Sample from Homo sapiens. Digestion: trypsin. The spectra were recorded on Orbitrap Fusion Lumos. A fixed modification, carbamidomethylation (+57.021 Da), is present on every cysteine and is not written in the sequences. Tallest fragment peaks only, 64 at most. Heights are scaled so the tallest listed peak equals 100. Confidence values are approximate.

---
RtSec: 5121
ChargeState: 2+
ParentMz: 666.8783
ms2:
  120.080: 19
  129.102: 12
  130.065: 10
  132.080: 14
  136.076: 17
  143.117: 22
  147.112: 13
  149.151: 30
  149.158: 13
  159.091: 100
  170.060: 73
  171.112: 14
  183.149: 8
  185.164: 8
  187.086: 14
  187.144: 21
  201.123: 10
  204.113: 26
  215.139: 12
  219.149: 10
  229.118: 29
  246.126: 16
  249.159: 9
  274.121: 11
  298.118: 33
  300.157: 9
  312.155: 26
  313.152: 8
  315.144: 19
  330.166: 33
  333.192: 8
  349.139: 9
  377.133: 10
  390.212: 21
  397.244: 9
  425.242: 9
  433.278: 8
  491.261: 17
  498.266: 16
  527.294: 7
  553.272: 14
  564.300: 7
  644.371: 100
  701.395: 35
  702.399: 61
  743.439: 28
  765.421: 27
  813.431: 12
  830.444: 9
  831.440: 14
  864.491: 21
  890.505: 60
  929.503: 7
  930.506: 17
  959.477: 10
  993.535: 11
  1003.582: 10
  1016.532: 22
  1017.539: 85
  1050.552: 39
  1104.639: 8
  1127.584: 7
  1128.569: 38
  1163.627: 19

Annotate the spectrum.
y(1)	147.112
y(4)	433.278
y(6)	644.371
y(7)	743.439
y(8)	890.505
y(9)	1003.582
y(10)	1104.639
b(2)	229.118
b(3)	330.166
y(1)-H2O	129.102
b(3)-H2O	312.155
b(4)-H2O	425.242
a(2)	201.123
PNT internal	313.152
PNTGK internal	498.266
F immonium	120.080

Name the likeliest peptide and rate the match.
LDTIFVPNTGKK
Estimated confidence: 99%

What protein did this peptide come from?
Non-selective voltage-gated ion channel VDAC3 (VDAC3, Q9Y277), residues 99 to 110.

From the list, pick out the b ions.
b2 and b3.